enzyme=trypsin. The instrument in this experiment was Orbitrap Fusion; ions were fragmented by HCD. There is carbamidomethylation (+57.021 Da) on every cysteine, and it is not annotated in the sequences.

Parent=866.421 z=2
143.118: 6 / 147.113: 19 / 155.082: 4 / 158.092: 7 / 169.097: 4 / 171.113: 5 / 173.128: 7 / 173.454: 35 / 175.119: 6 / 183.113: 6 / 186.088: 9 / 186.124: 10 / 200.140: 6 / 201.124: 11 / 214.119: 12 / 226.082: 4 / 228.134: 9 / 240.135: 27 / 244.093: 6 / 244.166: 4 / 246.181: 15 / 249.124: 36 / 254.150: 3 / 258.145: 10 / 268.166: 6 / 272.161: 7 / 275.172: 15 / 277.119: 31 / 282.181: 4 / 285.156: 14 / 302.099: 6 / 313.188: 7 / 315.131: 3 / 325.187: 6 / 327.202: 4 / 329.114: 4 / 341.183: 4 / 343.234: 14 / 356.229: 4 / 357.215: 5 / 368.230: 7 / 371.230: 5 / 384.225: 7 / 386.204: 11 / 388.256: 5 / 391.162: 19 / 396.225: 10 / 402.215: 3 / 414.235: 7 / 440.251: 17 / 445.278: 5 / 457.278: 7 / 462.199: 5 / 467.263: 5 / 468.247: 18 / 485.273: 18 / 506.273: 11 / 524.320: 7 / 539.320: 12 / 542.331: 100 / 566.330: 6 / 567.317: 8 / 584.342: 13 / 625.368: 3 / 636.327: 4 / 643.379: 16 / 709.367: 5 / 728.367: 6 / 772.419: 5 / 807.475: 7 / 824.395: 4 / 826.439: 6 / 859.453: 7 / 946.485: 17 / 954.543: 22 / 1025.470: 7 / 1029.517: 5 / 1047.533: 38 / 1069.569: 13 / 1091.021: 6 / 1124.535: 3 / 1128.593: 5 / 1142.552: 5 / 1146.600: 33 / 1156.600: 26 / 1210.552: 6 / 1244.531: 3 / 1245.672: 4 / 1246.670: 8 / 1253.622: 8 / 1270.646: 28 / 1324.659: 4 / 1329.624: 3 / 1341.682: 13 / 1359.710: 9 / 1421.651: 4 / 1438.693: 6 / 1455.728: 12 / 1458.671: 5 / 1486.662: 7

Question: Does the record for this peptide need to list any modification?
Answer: None to report.

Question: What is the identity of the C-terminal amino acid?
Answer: Lysine (K)

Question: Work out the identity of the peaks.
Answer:
y1: 147.113
y2: 246.181
y6: 807.475
y7: 954.543
y8: 1069.569
y9: 1156.600
y10: 1270.646
y11: 1341.682
y12: 1455.728
y12^2: 728.367
b2: 277.119
b3: 391.162
b4: 462.199
b10: 1244.531
b12: 1486.662
y3-H2O: 357.215
y10-NH3: 1253.622
y11-NH3: 1324.659
y12-NH3: 1438.693
a2: 249.124
a12: 1458.671
int ENA: 315.131

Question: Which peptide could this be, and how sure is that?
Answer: FENANSDFYRLEVK
Match confidence: 99%
Apparently also in the isolation window: VTGLNVVTSSETPGLGAK/2 at m/z 865.47, with b2 201.124, b3 258.145, y3 275.172, b4 371.230, y4 388.256, y5 445.278, b5 485.273, y6 542.331, b6 584.342, y7 643.379, y8 772.419, y9 859.453, y10 946.485, y11 1047.533, y12 1146.600, y13 1245.672, y14 1359.710